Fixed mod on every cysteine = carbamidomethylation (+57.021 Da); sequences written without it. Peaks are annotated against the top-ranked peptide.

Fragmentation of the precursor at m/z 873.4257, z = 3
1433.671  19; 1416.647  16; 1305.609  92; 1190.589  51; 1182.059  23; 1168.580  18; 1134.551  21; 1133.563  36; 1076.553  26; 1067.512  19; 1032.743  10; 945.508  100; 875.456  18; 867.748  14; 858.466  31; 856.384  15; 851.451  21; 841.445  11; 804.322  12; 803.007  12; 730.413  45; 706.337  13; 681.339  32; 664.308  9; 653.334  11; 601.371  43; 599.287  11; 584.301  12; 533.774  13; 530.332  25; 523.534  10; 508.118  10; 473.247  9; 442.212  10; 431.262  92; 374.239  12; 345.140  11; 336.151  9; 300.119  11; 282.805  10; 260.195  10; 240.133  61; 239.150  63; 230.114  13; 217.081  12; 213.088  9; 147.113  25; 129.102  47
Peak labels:
945.508,y9
431.262,y4
1305.609,y13
239.150,b2-18
240.133,b2-17
1190.589,y12
129.102,y1-18
730.413,y7
601.371,y6
1133.563,y11
681.339,b6-17
858.466,y8
1076.553,y10
147.113,y1
530.332,y5
851.451,b8-17
1433.671,y14
1067.512,y21^2
1168.580,b11-17
1416.647,y14-17
867.748,parent-17^3
533.774,b10-18^2
706.337,b13-17^2
230.114,internal-TQ
374.239,y3
584.301,b11-18^2
217.081,internal-SE
841.445,y8-17
345.140,internal-TQN(deam)
599.287,b5
260.195,y2
442.212,internal-PMNV
473.247,y9^2
Sequence: QKPMNVGLSETQN(deam)GGMSQEAVGNIK (near certain)
Modifications: deamidation on N13
Elemental formula: C107H180N32O40S2
Intensity explained: 84%
Cleavages seen: 16 of 24
Protein's organism: Homo sapiens
Precursor neutral mass: 2617.255 Da
Order not shown by the fragments: Q1-M4, V6-T11

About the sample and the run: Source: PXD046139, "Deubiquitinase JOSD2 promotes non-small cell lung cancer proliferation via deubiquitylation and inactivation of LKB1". The sample analysed here came from Homo sapiens. The study asks how the deubiquitinase JOSD2 promotes non-small cell lung cancer growth, and it identifies LKB1 as a substrate whose kinase activity JOSD2 suppresses. The digestion used trypsin. Acquired on Q Exactive Plus with HCD.